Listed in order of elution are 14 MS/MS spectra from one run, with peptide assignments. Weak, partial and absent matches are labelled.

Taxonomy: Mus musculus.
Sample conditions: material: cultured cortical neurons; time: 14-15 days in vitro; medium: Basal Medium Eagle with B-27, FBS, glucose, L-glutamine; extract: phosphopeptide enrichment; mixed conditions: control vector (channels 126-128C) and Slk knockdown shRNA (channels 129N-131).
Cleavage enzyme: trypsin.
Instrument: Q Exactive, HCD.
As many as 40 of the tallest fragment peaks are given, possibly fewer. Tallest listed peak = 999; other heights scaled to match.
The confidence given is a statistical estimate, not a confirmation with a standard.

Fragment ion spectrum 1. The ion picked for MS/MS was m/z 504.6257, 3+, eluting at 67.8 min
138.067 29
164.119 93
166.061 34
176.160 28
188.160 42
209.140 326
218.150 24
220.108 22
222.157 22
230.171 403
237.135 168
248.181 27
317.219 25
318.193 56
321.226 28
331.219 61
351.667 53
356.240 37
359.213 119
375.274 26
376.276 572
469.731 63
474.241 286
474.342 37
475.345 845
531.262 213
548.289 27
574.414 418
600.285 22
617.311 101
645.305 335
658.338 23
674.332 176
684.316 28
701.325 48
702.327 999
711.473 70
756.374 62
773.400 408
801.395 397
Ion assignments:
  376.28 y1 +K[TMT6plex]
  475.35 y2 +V
  574.41 y3 +V
  711.47 y4 +H
  356.24 y4^2+
  359.21 b1 +[TMT6plex]-E
  474.24 b2 +D
  531.26 b3 +G
  645.31 b4 +N
  702.33 b5 +G
  801.40 b6 +V
  469.73 b7^2+ +H
  684.32 b5-H2O
  331.22 a1
  617.31 a4
  674.33 a5
  773.40 a6
  209.14 internal-VH-CO
  237.14 internal-VH
  230.17 cleaved tag
Top hit: [TMT6plex]-EDGNGVHVVK[TMT6plex] (confidence 0.99)
Elemental formula: C60[13C]8H112N16[15N]2O20
Cleavages seen: 9 of 9

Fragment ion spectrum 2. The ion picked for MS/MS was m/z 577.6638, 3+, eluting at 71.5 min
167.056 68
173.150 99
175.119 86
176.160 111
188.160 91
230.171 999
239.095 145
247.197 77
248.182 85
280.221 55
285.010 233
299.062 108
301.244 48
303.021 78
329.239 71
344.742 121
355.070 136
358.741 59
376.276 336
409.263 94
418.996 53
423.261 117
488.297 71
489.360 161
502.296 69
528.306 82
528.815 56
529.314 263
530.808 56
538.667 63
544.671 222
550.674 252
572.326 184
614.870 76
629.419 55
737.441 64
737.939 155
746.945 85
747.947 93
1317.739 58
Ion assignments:
  376.28 y1 +K[TMT6plex]
  489.36 y2 +L
  358.74 b2^2+ +[TMT6plex]-K[TMT6plex]E
  423.26 b3^2+ +E
  502.30 b5^2+ +GT
  530.81 b6^2+ +G
  629.42 y4-H3PO4
  572.33 b7-H3PO4^2+
  544.67 p-H3PO4^3+
  230.17 cleaved tag
Top hit: [TMT6plex]-K[TMT6plex]EEGTGT[Phospho]LK[TMT6plex] as its M+1 isotope (confidence 0.99)
Elemental formula: C64[13C]12H132N14[15N]3O25P
Cleavages seen: 6 of 8

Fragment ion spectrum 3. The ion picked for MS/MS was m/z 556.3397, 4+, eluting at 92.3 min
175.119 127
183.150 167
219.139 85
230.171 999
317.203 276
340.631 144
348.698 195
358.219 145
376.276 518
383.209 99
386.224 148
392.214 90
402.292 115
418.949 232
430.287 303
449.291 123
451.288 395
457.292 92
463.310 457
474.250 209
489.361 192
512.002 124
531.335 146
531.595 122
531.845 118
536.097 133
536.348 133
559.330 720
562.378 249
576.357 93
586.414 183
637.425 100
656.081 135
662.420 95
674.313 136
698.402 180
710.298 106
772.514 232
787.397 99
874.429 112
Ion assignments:
  376.28 y1 +K[TMT6plex]
  463.31 y2 +S
  562.38 y3 +V
  772.51 y5 +PL
  317.20 b1 +[TMT6plex]-S
  430.29 b2 +I
  559.33 b3 +E
  358.22 b4^2+ +R
  698.40 b4-NH3
  402.29 a2
  531.34 a3
  531.60 p-H3PO4^4+
  230.17 cleaved tag
  531.85 p-H3PO4^4+ iso1
Top hit: [TMT6plex]-SIERPLK[TMT6plex]S[Phospho]PLVSK[TMT6plex] as its M+1 isotope (confidence 0.99)
Elemental formula: C89[13C]12H177N21[15N]3O28P
Cleavages seen: 8 of 12

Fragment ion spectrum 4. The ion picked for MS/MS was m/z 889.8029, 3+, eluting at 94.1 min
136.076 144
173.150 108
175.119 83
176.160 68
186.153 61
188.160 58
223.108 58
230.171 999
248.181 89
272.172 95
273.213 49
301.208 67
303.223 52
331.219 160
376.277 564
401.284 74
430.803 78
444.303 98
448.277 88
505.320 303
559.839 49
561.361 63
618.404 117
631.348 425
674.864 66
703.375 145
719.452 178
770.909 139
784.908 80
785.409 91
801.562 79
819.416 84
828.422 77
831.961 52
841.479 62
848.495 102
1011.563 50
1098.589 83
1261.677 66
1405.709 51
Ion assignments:
  376.28 y1 +K[TMT6plex]
  505.32 y2 +E
  618.40 y3 +I
  719.45 y4 +T
  848.50 y5 +E
  1011.56 y6 +Y
  1098.59 y7 +S
  1405.71 y10 +SGY
  331.22 b1 +[TMT6plex]-T
  444.30 b2 +I
  801.56 b3 +K[TMT6plex]
  401.28 b3^2+
  819.42 b11-NH3^2+
  303.22 a1
  136.08 immonium Y
  230.17 cleaved tag
Top hit: [TMT6plex]-TIK[TMT6plex]SPC[Carbamidomethyl]DSGYSYETIEK[TMT6plex] as its M+2 isotope (confidence 0.99)
Elemental formula: C109[13C]12H192N23[15N]3O38S
Cleavages seen: 11 of 16

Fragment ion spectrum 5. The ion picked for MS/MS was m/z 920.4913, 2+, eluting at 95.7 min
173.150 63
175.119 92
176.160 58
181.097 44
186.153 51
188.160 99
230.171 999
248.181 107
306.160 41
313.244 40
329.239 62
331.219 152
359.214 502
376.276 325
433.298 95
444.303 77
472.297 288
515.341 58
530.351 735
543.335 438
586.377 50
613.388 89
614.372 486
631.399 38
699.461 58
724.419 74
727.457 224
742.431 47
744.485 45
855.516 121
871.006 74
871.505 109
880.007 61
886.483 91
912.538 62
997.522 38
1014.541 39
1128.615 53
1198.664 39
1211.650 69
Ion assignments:
  376.28 y1 +K[TMT6plex]
  433.30 y2 +G
  530.35 y3 +P
  359.21 b1 +[TMT6plex]-E
  472.30 b2 +L
  543.34 b3 +A
  614.37 b4 +A
  727.46 b5 +L
  855.52 b6 +Q
  912.54 b7 +G
  1128.62 b9 +SE
  613.39 y4-H3PO4
  742.43 y5-H3PO4
  886.48 y7-H3PO4
  1014.54 y8-H3PO4
  1198.66 y10-H3PO4
  1211.65 b10-H3PO4
  331.22 a1
  444.30 a2
  515.34 a3
  586.38 a4
  699.46 a5
  871.01 p-H3PO4^2+
  230.17 cleaved tag
  871.51 p-H3PO4^2+ iso1
Top hit: [TMT6plex]-ELAALQGSET[Phospho]PGK[TMT6plex] as its M+1 isotope (confidence 0.90); alternatively [TMT6plex]-ELAALQGS[Phospho]ETPGK[TMT6plex] as its M+1 isotope (confidence 0.10)
Same sequence; the site is what is uncertain.
Elemental formula: C71[13C]8H134N17[15N]2O28P
Cleavages seen: 11 of 12

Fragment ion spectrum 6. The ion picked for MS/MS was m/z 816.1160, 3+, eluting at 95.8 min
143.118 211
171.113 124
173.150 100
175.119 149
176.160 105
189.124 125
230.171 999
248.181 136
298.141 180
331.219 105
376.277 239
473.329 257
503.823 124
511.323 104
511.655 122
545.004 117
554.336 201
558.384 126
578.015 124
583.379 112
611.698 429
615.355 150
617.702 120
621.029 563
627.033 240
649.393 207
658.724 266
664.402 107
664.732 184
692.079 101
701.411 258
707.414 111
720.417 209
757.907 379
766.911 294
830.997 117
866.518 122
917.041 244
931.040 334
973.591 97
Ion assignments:
  189.12 y2 +LG
  331.22 b1 +[TMT6plex]-T
  171.11 y2-H2O
  583.38 b3-NH3
  831.00 b11-H3PO4^2+
  866.52 b12-H3PO4^2+
  931.04 b13-H3PO4^2+
  230.17 cleaved tag
Top hit: [TMT6plex]-TLRPLS[Phospho]HAK[TMT6plex]SEAELQGLG as its M+1 isotope (confidence 0.50); alternatively [TMT6plex]-TLRPLSHAK[TMT6plex]S[Phospho]EAELQGLG as its M+1 isotope (confidence 0.35)
Same sequence; the site is what is uncertain.

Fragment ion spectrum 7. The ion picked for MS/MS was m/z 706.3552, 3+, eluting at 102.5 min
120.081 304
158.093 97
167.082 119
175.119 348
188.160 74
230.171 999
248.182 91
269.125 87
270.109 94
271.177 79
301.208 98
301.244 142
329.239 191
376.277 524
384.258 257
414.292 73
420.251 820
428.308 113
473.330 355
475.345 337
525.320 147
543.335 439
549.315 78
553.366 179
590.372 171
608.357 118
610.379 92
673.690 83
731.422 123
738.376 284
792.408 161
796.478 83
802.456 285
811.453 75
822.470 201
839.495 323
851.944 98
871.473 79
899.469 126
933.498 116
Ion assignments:
  175.12 y1 +R
  549.32 y5
  329.24 b1 +[TMT6plex]-V
  428.31 b2 +V
  543.34 b3 +D
  158.09 y1-NH3
  271.18 y2-NH3
  731.42 y7-H3PO4
  802.46 y8-H3PO4
  933.50 y9-H3PO4
  738.38 y13-H3PO4^2+
  525.32 b3-H2O
  811.45 b5-NH3
  792.41 b13-H3PO4^2+
  301.24 a1
  120.08 immonium F
  230.17 cleaved tag
Top hit: [TMT6plex]-VVDEREQMAIS[Phospho]GGFIR as its M+1 isotope (confidence 0.99)
Elemental formula: C85[13C]4H148N24[15N]O30PS
Cleavages seen: 5 of 15

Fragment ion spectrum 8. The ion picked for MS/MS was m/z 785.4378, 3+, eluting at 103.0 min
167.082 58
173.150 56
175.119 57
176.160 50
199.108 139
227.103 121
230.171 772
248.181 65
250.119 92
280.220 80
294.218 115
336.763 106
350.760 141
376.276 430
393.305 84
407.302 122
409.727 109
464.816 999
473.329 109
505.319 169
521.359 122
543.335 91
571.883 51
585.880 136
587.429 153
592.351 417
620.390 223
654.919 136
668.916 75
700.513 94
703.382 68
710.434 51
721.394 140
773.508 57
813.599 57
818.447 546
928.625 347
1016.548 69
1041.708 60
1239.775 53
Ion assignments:
  376.28 y1 +K[TMT6plex]
  505.32 y2 +Q[Deamidated]
  592.35 y3 +S
  721.39 y4 +E
  818.45 y5 +P
  409.73 y5^2+
  587.43 b1 +[TMT6plex]-K[TMT6plex]
  294.22 b1^2+
  700.51 b2 +L
  350.76 b2^2+
  813.60 b3 +I
  407.30 b3^2+
  928.63 b4 +D
  464.82 b4^2+
  1041.71 b5 +L
  521.36 b5^2+
  585.88 b6^2+ +E
  703.38 y4-H2O
  1239.78 b7-H2O
  620.39 b7-H2O^2+
  668.92 b8-H2O^2+
  199.11 internal-PE-CO
  227.10 internal-PE
  230.17 cleaved tag
Top hit: [TMT6plex]-K[TMT6plex]LIDLESPT[Phospho]PESQ[Deamidated]K[TMT6plex] as its M+1 isotope (confidence 0.65); alternatively another sequence or form (confidence 0.35)

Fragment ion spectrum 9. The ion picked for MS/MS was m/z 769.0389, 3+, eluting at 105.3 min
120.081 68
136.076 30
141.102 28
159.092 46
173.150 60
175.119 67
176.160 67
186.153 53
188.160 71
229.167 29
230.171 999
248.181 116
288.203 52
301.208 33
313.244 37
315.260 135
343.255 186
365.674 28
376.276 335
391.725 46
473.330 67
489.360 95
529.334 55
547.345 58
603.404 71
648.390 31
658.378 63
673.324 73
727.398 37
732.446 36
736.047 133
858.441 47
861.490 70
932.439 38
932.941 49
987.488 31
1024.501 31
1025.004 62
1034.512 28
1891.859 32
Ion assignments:
  376.28 y1 +K[TMT6plex]
  489.36 y2 +L
  603.40 y3 +N
  732.45 y4 +E
  861.49 y5 +E
  343.26 b1 +[TMT6plex]-L
  529.33 b2 +W
  658.38 b3 +E
  932.44 y13-H3PO4^2+
  727.40 b4-H3PO4
  858.44 b5-H3PO4
  987.49 b6-H3PO4
  673.32 b9-H3PO4^2+
  315.26 a1
  736.05 p-H3PO4^3+
  159.09 immonium W
  230.17 cleaved tag
  932.94 y13-H3PO4^2+ iso1
Top hit: [TMT6plex]-LWES[Phospho]MERSDEENLK[TMT6plex] as its M+1 isotope (confidence 0.90); alternatively [TMT6plex]-LWESMERS[Phospho]DEENLK[TMT6plex] as its M+1 isotope (confidence 0.05)
Same sequence; the site is what is uncertain.
Elemental formula: C90[13C]8H157N22[15N]2O35PS
Cleavages seen: 8 of 13

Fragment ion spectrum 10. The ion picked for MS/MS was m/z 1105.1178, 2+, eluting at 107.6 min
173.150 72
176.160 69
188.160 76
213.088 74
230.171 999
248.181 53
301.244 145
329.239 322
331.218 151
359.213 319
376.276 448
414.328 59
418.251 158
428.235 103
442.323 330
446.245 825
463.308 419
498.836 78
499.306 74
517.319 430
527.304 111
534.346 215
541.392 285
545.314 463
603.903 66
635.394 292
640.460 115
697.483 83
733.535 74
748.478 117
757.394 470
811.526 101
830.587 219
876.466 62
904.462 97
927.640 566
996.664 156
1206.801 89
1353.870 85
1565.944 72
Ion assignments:
  376.28 y1 +K[TMT6plex]
  733.54 y2 +K[TMT6plex]
  830.59 y3 +P
  927.64 y4 +P
  359.21 b1 +[TMT6plex]-E
  446.25 b2 +S
  545.31 b3 +V
  757.39 b5 +PD
  904.46 b6 +F
  996.66 y5-H3PO4
  1206.80 y7-H3PO4
  603.90 y7-H3PO4^2+
  1353.87 y8-H3PO4
  1565.94 y10-H3PO4
  428.24 b2-H2O
  527.30 b3-H2O
  331.22 a1
  418.25 a2
  517.32 a3
  876.47 a6
  213.09 internal-PD
  230.17 cleaved tag
Top hit: [TMT6plex]-ESVPDFPLS[Phospho]PPK[TMT6plex]K[TMT6plex] as its M+1 isotope (confidence 0.99)
Elemental formula: C91[13C]12H166N18[15N]3O29P
Cleavages seen: 9 of 12

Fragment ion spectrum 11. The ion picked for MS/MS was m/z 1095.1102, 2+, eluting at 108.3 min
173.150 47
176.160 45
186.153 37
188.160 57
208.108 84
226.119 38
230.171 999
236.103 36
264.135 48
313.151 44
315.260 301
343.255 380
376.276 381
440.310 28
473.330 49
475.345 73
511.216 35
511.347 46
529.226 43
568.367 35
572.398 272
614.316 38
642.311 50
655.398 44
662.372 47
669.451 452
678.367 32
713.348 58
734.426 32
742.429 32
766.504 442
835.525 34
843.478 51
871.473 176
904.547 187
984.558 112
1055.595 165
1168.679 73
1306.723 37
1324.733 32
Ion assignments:
  376.28 y1 +K[TMT6plex]
  475.35 y2 +V
  572.40 y3 +P
  669.45 y4 +P
  766.50 y5 +P
  343.26 b1 +[TMT6plex]-L
  440.31 b2 +P
  511.35 b3 +A
  568.37 b4 +G
  655.40 b5 +S
  742.43 b6 +S
  871.47 b7 +E
  984.56 b8 +L
  1055.60 b9 +A
  1168.68 b10 +L
  835.53 y6-H3PO4
  1324.73 b12-H3PO4
  315.26 a1
  843.48 a7
  226.12 internal-PAG
  313.15 internal-PAGS
  529.23 internal-PAGSSE
  230.17 cleaved tag
Top hit: [TMT6plex]-LPAGSSELALSS[Phospho]PPPVK[TMT6plex] as its M+1 isotope (confidence 0.90); alternatively [TMT6plex]-LPAGSSELALS[Phospho]SPPPVK[TMT6plex] as its M+1 isotope (confidence 0.10)
Same sequence; the site is what is uncertain.
Elemental formula: C90[13C]8H165N20[15N]2O31P
Cleavages seen: 15 of 16

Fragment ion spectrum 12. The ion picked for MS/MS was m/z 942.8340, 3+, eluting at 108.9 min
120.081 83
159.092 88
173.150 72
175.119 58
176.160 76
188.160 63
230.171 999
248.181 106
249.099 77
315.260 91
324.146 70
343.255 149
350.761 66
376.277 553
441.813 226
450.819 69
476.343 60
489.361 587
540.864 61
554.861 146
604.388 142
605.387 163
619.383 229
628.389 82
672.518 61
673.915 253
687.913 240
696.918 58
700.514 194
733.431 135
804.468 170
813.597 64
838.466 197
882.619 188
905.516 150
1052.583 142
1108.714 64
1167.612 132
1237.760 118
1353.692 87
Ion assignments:
  376.28 y1 +K[TMT6plex]
  489.36 y2 +L
  604.39 y3 +D
  733.43 y4 +E
  804.47 y5 +A
  905.52 y6 +T
  1052.58 y7 +F
  1167.61 y8 +D
  1353.69 y9 +W
  343.26 b1 +[TMT6plex]-L
  700.51 b2 +K[TMT6plex]
  350.76 b2^2+
  813.60 b3 +I
  882.62 b4-H3PO4
  441.81 b4-H3PO4^2+
  1108.71 b6-H3PO4
  554.86 b6-H3PO4^2+
  1237.76 b7-H3PO4
  619.38 b7-H3PO4^2+
  687.91 b8-H3PO4^2+
  838.47 b10-H3PO4^2+
  315.26 a1
  672.52 a2
  324.15 internal-HW
  120.08 immonium F
  159.09 immonium W
  230.17 cleaved tag
  605.39 y3 iso1
Top hit: [TMT6plex]-LK[TMT6plex]IS[Phospho]PEQ[Deamidated]HWDFTAEDLK[TMT6plex] as its M+1 isotope (confidence 0.90)
Elemental formula: C118[13C]12H201N25[15N]3O39P
Cleavages seen: 12 of 16

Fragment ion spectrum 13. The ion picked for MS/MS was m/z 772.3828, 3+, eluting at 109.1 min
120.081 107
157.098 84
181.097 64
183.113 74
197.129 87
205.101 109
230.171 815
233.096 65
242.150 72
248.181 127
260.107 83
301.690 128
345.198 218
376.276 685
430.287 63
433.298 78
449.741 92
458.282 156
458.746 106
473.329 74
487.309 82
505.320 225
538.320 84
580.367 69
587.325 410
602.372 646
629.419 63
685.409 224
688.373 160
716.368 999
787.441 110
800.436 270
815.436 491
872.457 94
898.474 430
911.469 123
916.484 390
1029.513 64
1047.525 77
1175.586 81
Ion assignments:
  376.28 y1 +K[TMT6plex]
  505.32 y2 +E
  602.37 y3 +P
  301.69 y3^2+
  345.20 b1 +[TMT6plex]-D
  458.28 b2 +L
  587.33 b3 +E
  716.37 b4 +E
  815.44 b5 +V
  916.48 b6 +T
  1047.53 b7 +M
  1175.59 b8 +Q
  487.31 y2-H2O
  685.41 y4-H3PO4
  800.44 y5-H3PO4
  898.47 b6-H2O
  1029.51 b7-H2O
  430.29 a2
  688.37 a4
  787.44 a5
  205.10 internal-TM-CO
  233.10 internal-TM
  242.15 internal-QL
  260.11 internal-MQ
  230.17 cleaved tag
Top hit: [TMT6plex]-DLEEVTMQLQDT[Phospho]PEK[TMT6plex] as its M+1 isotope (confidence 0.98)
Elemental formula: C90[13C]8H163N20[15N]2O37PS
Cleavages seen: 11 of 14

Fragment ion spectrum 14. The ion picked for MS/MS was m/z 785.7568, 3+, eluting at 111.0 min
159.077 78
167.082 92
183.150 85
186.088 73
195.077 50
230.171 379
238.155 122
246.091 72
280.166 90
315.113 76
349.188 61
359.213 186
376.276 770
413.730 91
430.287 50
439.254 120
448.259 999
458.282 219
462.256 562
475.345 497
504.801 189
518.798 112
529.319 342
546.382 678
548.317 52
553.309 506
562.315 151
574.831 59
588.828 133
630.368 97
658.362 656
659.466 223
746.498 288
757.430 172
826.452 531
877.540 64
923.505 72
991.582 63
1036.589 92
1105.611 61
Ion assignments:
  376.28 y1 +K[TMT6plex]
  475.35 y2 +V
  546.38 y3 +A
  659.47 y4 +I
  746.50 y5 +S
  877.54 y6 +M
  991.58 y7 +N
  359.21 b1 +[TMT6plex]-E
  458.28 b2 +V
  529.32 b3 +A
  658.36 b4 +E
  757.43 b5 +V
  826.45 b6-H3PO4
  923.51 b7-H3PO4
  1036.59 b8-H3PO4
  430.29 a2
  630.37 a4
  159.08 internal-SA
  186.09 internal-AN
  246.09 internal-NM
  230.17 cleaved tag
Top hit: [TMT6plex]-EVAEVS[Phospho]PLSAANMSIAVK[TMT6plex] as its M+1 isotope (confidence 0.99)
Elemental formula: C94[13C]8H175N22[15N]2O34PS
Cleavages seen: 12 of 17